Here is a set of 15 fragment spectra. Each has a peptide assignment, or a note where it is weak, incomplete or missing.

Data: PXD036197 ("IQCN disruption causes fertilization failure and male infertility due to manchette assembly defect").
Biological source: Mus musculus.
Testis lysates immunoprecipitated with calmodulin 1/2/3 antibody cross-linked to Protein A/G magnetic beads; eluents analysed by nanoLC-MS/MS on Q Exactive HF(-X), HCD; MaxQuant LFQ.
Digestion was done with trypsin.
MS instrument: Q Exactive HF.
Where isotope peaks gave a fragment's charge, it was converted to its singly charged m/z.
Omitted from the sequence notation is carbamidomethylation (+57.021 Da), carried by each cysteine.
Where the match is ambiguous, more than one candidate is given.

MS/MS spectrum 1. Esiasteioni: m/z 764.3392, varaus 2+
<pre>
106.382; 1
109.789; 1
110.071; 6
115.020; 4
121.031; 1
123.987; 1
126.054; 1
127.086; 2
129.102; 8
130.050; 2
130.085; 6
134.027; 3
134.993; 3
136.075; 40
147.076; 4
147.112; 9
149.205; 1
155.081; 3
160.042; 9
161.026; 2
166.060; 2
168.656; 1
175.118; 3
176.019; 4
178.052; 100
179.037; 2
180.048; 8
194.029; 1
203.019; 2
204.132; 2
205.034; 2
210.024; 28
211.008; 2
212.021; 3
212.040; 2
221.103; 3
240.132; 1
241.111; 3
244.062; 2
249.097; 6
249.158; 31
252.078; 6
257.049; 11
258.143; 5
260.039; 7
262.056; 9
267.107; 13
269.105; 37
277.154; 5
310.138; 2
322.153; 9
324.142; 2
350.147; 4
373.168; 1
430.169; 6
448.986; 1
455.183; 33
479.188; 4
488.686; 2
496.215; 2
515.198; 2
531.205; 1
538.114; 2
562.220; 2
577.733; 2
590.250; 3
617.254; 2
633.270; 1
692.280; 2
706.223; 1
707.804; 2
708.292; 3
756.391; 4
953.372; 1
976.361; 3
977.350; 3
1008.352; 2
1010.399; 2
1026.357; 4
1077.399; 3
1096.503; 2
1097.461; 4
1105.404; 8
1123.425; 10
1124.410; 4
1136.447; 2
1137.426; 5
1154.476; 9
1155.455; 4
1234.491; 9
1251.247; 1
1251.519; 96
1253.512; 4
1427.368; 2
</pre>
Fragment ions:
- 147.112: y1 +K
- 1010.399: y8
- 1097.461: y9 +S
- 1154.476: y10 +G
- 577.733: y10^2
- 1251.519: y11 +P
- 707.804: y12^2 +Y
- 277.154: b2 +IY
- 129.102: y1-18
- 130.085: y1-17
- 1136.447: y10-18
- 1137.426: y10-17
- 1234.491: y11-17
- 617.254: y11-18^2
- 249.158: a2
- 136.075: imm. Y
Matches:
1. IYPGSGNTYYNEK plus a sodium ion in place of a proton (+21.982 Da), site not determined - highly likely
Neutral mass: 1526.664 Da

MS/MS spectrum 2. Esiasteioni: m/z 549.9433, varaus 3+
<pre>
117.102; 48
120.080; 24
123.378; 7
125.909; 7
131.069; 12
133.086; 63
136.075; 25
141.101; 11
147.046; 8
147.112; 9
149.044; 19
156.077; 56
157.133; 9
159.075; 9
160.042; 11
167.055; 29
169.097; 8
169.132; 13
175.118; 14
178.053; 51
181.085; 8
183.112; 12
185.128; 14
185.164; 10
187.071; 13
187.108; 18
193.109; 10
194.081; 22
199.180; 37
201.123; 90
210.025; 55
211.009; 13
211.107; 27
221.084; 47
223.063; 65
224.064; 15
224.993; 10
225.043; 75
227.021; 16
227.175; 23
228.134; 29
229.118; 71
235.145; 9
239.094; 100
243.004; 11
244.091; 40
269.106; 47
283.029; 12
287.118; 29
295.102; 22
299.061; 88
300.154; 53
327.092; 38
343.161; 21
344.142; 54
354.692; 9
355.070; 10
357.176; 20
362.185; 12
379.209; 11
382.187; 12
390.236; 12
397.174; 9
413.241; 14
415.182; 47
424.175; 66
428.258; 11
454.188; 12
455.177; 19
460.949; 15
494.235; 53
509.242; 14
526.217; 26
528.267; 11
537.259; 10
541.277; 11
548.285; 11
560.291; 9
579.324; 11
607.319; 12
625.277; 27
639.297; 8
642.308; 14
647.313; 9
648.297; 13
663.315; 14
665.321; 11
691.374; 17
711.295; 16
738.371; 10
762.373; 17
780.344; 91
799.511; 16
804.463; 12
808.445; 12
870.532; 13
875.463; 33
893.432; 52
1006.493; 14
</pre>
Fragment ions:
- 156.077: y1 +H
- 287.118: y2 +M
- 424.175: y3 +H
- 537.259: y4 +I
- 665.321: y5 +Q
- 780.344: y6 +D
- 893.432: y7 +I
- 228.134: b2 +VQ
- 343.161: b3 +D
- 642.308: b6 +LDA
- 269.106: y2-18
- 648.297: y5-17
- 211.107: b2-17
- 625.277: b6-17
- 738.371: b7-17
Matches:
1. VQDLDALIDQIHMH - almost certain
Elemental formula: C71H114N20O23S
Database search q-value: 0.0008
Neutral mass: 1646.808 Da
Cleavage: one end was not made by the enzyme
Residues the ladder does not order: V1-Q2, L4-A6

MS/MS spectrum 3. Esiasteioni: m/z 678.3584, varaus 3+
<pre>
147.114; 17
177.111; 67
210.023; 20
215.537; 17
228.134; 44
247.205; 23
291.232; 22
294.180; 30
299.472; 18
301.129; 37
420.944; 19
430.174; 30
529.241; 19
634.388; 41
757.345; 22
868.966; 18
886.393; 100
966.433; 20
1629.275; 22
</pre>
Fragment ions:
- 147.114: y1 +K
- 294.180: y2 +F
- 634.388: y5 +VQI
- 301.129: b2 +YH
- 430.174: b3 +E
- 529.241: b4 +V
- 757.345: b6 +VE
- 886.393: b7 +E
- 228.134: int VQ
Matches:
1. YHEVVEEIADTLVQIFK - almost certain
Elemental formula: C94H145N21O29
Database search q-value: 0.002
Neutral mass: 2032.053 Da
Cleavage: one end was not made by the enzyme
Residues the ladder does not order: Y1-H2, V5-E6, I8-L12, V13-I15

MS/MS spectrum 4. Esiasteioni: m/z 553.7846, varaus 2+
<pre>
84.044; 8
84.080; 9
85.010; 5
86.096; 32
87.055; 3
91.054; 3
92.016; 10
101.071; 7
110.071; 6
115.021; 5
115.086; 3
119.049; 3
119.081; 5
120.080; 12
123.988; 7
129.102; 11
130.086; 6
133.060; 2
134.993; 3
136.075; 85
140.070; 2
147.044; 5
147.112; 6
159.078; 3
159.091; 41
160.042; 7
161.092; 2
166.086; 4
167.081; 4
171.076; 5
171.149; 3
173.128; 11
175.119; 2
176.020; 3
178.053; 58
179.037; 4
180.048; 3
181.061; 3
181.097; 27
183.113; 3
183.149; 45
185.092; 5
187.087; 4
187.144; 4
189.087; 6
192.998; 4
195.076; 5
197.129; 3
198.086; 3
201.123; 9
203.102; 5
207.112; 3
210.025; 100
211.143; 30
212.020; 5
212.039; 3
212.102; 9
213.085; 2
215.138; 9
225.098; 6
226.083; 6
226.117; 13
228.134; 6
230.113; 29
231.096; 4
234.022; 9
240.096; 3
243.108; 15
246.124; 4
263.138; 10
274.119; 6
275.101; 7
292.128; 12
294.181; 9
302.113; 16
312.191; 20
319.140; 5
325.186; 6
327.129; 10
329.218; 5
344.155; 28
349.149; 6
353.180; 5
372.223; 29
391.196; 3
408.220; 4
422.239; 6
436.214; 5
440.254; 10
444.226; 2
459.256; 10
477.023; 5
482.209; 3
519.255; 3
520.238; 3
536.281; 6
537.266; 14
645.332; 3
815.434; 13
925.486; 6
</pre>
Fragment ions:
- 147.112: y1 +K
- 372.223: y3 +PQ
- 459.256: y4 +S
- 645.332: y5 +W
- 815.434: y7 +GL
- 408.220: y7^2
- 292.128: b2 +YQ
- 349.149: b3 +G
- 129.102: y1-18
- 130.086: y1-17
- 925.486: y8-18
- 274.119: b2-18
- 275.101: b2-17
- 444.226: b4-18
- 84.044: imm. Q-17
- 84.080: imm. K-17
- 86.096: imm. L/I
- 101.071: imm. Q
- 136.075: imm. Y
- 159.091: imm. W
Matches:
1. YQGLWSPQK - more likely than not
Neutral mass: 1105.555 Da

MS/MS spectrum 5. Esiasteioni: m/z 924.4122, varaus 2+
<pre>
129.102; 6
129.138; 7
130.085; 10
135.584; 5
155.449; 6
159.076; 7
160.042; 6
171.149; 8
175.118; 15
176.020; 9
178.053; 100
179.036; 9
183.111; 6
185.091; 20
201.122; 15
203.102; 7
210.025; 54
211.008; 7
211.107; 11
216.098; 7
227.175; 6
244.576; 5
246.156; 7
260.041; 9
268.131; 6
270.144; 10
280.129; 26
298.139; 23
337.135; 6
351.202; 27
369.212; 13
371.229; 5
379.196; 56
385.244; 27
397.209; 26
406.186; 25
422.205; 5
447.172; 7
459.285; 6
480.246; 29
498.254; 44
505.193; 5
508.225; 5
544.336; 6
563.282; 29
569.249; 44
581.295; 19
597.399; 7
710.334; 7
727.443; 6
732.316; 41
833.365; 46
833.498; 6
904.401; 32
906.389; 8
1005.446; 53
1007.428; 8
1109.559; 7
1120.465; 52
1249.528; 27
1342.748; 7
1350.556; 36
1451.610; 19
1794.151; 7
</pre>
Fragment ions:
- 175.118: y1 +R
- 246.156: y2 +A
- 406.186: y3 +C
- 569.249: y4 +Y
- 732.316: y5 +Y
- 833.365: y6 +T
- 904.401: y7 +A
- 1005.446: y8 +T
- 1120.465: y9 +D
- 1249.528: y10 +E
- 1350.556: y11 +T
- 1451.610: y12 +T
- 211.107: b2 +LN[Ammonia-loss]
- 298.139: b3 +S
- 397.209: b4 +V
- 498.254: b5 +T
- 280.129: b3-18
- 379.196: b4-18
- 480.246: b5-18
- 581.295: b6-18
- 710.334: b7-18
- 183.111: a2
- 270.144: a3
- 369.212: a4
- 185.091: int TT-18
- 201.122: int VT
- 203.102: int TT
- 447.172: int TTED
Matches:
1. LN[Ammonia-loss]SVTTEDTATYYCAR - more likely than not
Neutral mass: 1846.810 Da

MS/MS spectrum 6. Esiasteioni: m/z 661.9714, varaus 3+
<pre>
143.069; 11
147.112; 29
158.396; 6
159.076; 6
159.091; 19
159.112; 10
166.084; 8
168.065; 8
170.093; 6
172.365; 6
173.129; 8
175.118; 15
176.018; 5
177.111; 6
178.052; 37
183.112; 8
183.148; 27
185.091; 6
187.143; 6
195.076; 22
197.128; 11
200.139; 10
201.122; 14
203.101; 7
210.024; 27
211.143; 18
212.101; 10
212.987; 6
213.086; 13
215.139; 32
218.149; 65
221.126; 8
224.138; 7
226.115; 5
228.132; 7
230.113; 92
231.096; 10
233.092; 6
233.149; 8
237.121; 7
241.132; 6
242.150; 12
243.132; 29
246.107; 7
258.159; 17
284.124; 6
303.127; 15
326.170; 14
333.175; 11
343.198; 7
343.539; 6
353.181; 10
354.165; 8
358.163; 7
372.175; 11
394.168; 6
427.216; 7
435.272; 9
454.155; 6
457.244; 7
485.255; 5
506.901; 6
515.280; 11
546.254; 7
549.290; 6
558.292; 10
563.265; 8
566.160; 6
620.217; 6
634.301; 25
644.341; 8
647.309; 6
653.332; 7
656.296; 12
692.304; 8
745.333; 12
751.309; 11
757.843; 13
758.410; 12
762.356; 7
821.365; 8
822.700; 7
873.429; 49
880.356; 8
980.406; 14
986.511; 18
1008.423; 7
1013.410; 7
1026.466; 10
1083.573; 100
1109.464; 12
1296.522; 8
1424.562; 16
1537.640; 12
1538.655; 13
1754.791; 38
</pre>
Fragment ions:
- 147.112: y1 +K
- 218.149: y2 +A
- 333.175: y3 +D
- 563.265: y5 +TE
- 634.301: y6 +A
- 762.356: y7 +Q
- 1026.466: y9 +E[Cation:Na]L
- 821.365: y14^2
- 1754.791: y15 +L
- 230.113: b2 +TQ
- 343.198: b3 +L
- 1109.464: b9
- 200.139: y2-18
- 201.122: y2-17
- 745.333: y7-17
- 212.101: b2-18
- 213.086: b2-17
- 326.170: b3-17
- 656.296: parent-17^3
- 354.165: int LEE-18
- 372.175: int LEE
- 485.255: int LEEL
Matches:
1. TQLEELEDELQATEDAK and a sodium ion in place of a proton (+21.982 Da), position not fixed by the fragments - highly likely
Neutral mass: 1982.892 Da

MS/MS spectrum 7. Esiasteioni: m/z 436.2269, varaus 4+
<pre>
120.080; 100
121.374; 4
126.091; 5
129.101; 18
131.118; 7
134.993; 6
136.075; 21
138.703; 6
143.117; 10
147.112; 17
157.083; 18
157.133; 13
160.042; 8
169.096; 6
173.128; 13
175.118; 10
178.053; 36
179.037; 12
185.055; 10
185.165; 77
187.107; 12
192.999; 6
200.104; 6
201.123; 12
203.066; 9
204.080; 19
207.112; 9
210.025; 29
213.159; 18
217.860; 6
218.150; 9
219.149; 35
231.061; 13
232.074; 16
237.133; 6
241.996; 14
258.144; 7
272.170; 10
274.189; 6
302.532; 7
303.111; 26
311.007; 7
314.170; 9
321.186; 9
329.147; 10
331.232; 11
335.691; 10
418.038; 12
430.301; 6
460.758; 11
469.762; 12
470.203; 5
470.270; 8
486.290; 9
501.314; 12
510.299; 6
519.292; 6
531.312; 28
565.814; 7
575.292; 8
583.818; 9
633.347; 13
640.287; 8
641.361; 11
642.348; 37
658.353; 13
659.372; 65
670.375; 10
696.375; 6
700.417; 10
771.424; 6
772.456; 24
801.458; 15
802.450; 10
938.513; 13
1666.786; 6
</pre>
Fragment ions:
- 175.118: y1 +R
- 272.170: y2 +P
- 501.314: y4 +TK
- 700.417: y6 +AQ
- 801.458: y7 +T
- 938.513: y8 +H
- 469.762: y8^2
- 519.292: y9^2 +V
- 583.818: y10^2 +E
- 633.347: y11^2 +V
- 460.758: y8-18^2
- 510.299: y9-18^2
- 219.149: a2
- 120.080: imm. F
Matches:
1. FVDDVEVHTAQTKPR - almost certain
Elemental formula: C76H120N22O25
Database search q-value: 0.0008
Neutral mass: 1740.878 Da
Cleavage: one end was not made by the enzyme
Residues the ladder does not order: F1-D4, A10-Q11, T12-K13

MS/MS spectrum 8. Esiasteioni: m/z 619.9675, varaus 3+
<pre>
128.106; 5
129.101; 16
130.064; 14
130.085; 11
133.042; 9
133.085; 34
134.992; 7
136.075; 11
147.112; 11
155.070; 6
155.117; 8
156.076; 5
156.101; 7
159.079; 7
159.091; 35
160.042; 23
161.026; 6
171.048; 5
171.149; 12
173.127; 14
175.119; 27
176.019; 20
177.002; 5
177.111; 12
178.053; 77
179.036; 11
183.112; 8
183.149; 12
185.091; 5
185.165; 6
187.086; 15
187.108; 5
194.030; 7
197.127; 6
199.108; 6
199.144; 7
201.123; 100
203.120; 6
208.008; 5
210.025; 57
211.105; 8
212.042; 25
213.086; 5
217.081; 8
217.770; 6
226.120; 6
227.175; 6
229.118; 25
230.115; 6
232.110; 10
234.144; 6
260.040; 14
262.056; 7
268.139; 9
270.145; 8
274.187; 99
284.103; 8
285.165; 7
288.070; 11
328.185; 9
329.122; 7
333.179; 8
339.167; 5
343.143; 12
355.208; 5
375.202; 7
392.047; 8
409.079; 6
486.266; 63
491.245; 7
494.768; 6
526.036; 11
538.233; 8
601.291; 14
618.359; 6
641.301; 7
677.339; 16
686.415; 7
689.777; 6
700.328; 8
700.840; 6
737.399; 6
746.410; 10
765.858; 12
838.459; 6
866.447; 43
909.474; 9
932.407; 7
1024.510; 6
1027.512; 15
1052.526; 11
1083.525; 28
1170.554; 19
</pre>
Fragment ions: -
Matches: not identified
Neutral mass: 1856.881 Da

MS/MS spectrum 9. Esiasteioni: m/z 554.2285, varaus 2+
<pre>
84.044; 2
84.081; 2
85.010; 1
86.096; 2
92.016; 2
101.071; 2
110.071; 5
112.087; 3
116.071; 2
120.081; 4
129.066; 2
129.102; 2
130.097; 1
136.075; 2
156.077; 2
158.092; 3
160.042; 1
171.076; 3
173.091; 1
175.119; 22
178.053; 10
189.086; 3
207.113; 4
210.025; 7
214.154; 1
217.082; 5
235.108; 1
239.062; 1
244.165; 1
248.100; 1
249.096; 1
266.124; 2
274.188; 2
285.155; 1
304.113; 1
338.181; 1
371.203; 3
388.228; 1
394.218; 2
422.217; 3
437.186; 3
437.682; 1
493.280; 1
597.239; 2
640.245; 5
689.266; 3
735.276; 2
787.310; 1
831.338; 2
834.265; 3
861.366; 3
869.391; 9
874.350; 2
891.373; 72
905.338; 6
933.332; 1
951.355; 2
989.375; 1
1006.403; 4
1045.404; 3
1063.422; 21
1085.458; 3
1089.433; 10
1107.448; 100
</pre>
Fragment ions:
- 175.119: y1 +R
- 274.188: y2 +V
- 388.228: y3 +N
- 869.391: y7
- 1006.403: y8 +D[Cation:Na]
- 239.062: b2 +TD[Cation:Na]
- 834.265: b7
- 933.332: b8 +V
- 158.092: y1-17
- 371.203: y3-17
- 266.124: y4-17^2
- 989.375: y8-17
- 905.338: a8
- 1107.448: parent
- 112.087: imm. R-17
- 120.081: imm. F
Matches:
1. TDSFSCNVR with a sodium ion in place of a proton (+21.982 Da); the site is not settled - about even
Neutral mass: 1106.442 Da

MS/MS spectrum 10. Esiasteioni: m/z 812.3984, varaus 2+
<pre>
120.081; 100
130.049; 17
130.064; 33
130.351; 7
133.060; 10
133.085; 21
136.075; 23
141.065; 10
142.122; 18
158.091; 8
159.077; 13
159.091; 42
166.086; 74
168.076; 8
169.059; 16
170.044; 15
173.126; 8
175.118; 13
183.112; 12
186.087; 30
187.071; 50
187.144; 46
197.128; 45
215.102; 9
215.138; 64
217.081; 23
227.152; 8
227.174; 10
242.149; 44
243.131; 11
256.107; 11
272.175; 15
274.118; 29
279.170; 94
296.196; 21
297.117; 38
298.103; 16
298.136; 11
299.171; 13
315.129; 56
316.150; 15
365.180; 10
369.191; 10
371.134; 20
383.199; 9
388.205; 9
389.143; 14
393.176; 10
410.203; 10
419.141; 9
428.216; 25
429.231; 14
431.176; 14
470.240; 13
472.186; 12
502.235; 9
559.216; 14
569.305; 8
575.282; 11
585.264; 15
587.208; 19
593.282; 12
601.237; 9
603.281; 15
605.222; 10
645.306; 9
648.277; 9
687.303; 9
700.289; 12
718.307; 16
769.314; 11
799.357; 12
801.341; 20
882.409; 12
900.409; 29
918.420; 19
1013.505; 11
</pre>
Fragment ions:
- 166.086: y1 +F
- 279.170: y2 +I
- 215.138: b2 +LT
- 429.231: b4 +VD
- 645.306: b6 +TD
- 918.420: b8 +SW
- 575.282: y5-18
- 197.128: b2-18
- 296.196: b3-18
- 900.409: b8-18
- 187.144: a2
- 297.117: int QGE-18
- 298.136: int TVD-18
- 299.171: int LQG
- 315.129: int QGE
- 316.150: int TVD
- 371.134: int DSW-18
- 389.143: int DSW
- 419.141: int DTDS
- 428.216: int LQGE
- 431.176: int VDTD
- 120.081: imm. F
- 159.091: imm. W
Matches:
1. LTVDTDSWLQGEIF - almost certain
Elemental formula: C74H110N16O25
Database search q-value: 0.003
Neutral mass: 1622.782 Da
Cleavage: one end was not made by the enzyme
Residues the ladder does not order: L1-T2, V3-D4, T5-D6, S7-W8, L9-E12

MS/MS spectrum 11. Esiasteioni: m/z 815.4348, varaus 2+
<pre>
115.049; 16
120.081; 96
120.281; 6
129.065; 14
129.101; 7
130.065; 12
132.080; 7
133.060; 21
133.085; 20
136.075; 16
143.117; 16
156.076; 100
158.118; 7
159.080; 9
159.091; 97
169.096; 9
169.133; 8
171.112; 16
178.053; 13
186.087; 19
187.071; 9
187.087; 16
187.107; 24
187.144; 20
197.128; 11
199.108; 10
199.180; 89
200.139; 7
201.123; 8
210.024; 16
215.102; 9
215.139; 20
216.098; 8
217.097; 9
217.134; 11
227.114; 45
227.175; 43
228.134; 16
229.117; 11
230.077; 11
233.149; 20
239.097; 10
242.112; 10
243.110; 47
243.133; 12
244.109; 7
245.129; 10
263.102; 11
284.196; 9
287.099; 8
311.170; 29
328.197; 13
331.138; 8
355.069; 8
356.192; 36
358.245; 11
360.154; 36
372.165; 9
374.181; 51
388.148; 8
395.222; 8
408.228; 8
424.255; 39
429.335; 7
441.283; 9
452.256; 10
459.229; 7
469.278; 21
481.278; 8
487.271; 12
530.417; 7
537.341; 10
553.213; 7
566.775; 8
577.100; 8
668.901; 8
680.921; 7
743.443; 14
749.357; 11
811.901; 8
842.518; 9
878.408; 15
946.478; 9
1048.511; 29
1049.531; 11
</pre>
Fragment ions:
- 156.076: y1 +H
- 227.114: y2 +A
- 374.181: y3 +F
- 487.271: y4 +I
- 749.357: y6 +DF
- 878.408: y7 +E
- 1048.511: y9 +GL
- 227.175: b2 +LL
- 284.196: b3 +G
- 469.278: b5 +GQ
- 452.256: b5-17
- 199.180: a2
- 441.283: a5
- 228.134: int LGG
- 243.110: int GGQ
- 356.192: int LGGQ
- 408.228: int FIF
- 120.081: imm. F
Matches:
1. LLGGQIGLEDFIFAH - about even
2. LLGGQLGLEDFIFAH - about even
I/L variants: identical fragment masses.
Neutral mass: 1628.855 Da

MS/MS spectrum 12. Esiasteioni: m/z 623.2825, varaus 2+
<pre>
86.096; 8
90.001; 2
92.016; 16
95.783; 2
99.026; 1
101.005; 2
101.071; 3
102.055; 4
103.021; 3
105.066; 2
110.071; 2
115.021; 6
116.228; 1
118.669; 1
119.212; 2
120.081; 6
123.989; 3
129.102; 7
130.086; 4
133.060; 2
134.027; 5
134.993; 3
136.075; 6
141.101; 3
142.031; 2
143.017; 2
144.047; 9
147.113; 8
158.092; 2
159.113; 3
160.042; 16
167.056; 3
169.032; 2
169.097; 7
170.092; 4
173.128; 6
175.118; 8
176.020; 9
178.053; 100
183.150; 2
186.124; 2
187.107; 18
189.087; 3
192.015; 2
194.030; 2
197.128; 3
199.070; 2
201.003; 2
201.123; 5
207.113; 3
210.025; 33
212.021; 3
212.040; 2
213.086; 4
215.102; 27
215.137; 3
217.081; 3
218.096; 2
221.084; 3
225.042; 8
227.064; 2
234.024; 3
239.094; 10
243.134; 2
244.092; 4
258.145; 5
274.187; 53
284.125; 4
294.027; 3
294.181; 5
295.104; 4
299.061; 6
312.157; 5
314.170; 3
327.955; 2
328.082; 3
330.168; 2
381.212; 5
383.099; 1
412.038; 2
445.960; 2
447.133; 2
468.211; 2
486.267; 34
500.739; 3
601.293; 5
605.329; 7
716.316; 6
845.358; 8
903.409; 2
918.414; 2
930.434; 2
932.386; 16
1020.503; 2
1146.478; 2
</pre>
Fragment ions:
- 175.118: y1 +R
- 274.187: y2 +V
- 486.267: y4 +PD
- 601.293: y5 +D
- 716.316: y6 +D
- 845.358: y7 +E
- 932.386: y8 +S
- 1146.478: y10 +DV
- 215.102: b2 +VD
- 314.170: b3 +V
- 158.092: y1-17
- 187.107: a2
- 312.157: int PDV
- 447.133: int SEDD
- 102.055: imm. E
Matches:
1. VDVSEDDPDVR - almost certain
Elemental formula: C50H80N14O23
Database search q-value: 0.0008
Neutral mass: 1244.550 Da
Cleavage: one end was not made by the enzyme
Residues the ladder does not order: P8-D9

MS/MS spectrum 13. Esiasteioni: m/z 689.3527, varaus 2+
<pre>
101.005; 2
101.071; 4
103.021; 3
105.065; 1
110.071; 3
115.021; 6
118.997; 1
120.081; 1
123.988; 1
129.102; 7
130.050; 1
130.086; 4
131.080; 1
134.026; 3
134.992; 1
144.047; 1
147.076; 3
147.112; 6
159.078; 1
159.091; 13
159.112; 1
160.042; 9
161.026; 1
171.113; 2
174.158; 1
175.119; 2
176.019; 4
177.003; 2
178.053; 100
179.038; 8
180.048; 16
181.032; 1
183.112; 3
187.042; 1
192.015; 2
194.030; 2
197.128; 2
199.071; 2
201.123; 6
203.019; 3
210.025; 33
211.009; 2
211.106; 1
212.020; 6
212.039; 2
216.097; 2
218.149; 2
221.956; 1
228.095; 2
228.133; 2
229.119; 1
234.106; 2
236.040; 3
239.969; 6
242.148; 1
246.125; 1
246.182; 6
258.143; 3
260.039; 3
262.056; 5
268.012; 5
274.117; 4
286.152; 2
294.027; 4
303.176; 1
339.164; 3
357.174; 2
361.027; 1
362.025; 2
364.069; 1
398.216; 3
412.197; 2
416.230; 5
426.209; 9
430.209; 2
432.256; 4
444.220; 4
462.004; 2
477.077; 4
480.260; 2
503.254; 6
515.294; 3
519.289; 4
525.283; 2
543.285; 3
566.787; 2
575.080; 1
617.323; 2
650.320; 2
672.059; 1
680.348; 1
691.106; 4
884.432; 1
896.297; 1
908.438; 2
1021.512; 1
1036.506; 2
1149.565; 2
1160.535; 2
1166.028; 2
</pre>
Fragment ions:
- 147.112: y1 +K
- 908.438: y8
- 1021.512: y9 +L
- 1149.565: y10 +Q
- 229.119: b2 +EV
- 357.174: b3 +Q
- 129.102: y1-18
- 130.086: y1-17
- 566.787: y10-17^2
- 211.106: b2-18
- 339.164: b3-18
- 201.123: a2
- 680.348: parent-18^2
- 101.071: imm. Q
Matches:
1. EVQLEQSGPQLK + a sodium ion in place of a proton (+21.982 Da) (site open) - less likely
Neutral mass: 1376.691 Da

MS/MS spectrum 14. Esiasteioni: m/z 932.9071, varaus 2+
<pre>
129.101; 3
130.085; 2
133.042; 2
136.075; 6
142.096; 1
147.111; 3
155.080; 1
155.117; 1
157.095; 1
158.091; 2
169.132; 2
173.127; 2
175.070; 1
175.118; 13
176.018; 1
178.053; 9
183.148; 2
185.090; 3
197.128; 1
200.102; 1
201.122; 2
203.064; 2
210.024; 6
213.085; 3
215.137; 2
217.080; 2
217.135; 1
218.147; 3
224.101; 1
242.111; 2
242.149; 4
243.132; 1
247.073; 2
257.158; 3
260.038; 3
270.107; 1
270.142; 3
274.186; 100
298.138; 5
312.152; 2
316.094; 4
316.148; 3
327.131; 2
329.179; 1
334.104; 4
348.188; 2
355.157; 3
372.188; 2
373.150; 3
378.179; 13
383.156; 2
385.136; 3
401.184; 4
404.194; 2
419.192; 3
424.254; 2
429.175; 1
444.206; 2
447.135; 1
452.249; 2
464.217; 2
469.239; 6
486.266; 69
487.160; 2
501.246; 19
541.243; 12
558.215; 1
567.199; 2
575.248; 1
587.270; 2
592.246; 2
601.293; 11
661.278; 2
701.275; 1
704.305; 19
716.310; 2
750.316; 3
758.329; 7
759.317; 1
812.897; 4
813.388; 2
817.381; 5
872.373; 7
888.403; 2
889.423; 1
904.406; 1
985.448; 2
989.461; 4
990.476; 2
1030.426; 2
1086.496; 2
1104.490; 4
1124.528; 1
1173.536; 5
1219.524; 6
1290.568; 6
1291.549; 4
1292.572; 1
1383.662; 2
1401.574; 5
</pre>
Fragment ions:
- 147.111: y1 +K
- 218.147: y2 +A
- 378.179: y3 +C
- 541.243: y4 +Y
- 704.305: y5 +Y
- 817.381: y6 +I
- 989.461: y8 +TA
- 1104.490: y9 +D
- 1219.524: y10 +D
- 1290.568: y11 +A
- 247.073: b2 +MN[Deamidated]
- 334.104: b3 +S
- 575.248: b5 +LQ
- 129.101: y1-18
- 130.085: y1-17
- 201.122: y2-17
- 1086.496: y9-18
- 1401.574: y12-17
- 316.094: b3-18
- 429.175: b4-18
- 558.215: b5-17
- 1030.426: b10-18
- 298.138: int N[Deamidated]SL-18
- 316.148: int N[Deamidated]SL
- 329.179: int SLQ
- 348.188: int AIY
- 444.206: int N[Deamidated]SLQ
- 487.160: int YYC
- 133.042: imm. C(cam)
- 136.075: imm. Y
Matches:
1. MN[Deamidated]SLQADDTAIYYCAK - almost certain
Elemental formula: C79H121N19O29S2
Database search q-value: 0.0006
Neutral mass: 1863.800 Da
Residues the ladder does not order: M1-N2, L4-Q5, T9-A10

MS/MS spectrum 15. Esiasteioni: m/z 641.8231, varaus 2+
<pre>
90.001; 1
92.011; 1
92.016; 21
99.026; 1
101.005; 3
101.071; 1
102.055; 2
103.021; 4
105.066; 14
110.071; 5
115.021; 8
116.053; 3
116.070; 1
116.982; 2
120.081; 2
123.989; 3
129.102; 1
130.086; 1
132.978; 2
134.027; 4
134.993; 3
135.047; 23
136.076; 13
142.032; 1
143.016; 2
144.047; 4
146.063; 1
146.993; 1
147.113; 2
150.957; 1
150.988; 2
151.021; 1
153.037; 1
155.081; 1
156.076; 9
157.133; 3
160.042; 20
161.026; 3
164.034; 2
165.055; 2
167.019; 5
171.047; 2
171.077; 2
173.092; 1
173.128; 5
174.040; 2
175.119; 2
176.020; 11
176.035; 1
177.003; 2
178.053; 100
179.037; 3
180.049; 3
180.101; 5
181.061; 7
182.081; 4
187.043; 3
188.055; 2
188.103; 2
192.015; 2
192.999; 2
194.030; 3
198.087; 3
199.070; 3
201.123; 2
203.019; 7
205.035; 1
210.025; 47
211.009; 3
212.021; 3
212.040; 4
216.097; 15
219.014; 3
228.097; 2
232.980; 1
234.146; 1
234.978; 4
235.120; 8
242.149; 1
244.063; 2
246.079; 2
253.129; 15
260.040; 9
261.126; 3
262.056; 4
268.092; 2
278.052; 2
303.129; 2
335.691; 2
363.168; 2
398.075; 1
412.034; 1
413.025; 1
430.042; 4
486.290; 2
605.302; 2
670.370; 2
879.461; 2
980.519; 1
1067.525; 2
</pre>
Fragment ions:
- 156.076: y1 +H
- 253.129: y2 +P
- 879.461: y8
- 980.519: y9 +T
- 216.097: b2 +SQ
- 303.129: b3 +S
- 235.120: y2-18
- 605.302: y5-17
- 198.087: b2-18
- 199.070: b2-17
- 188.103: a2
- 101.071: imm. Q
- 110.071: imm. H
Matches:
1. SQSTGSLQQLPH - about even
Neutral mass: 1281.632 Da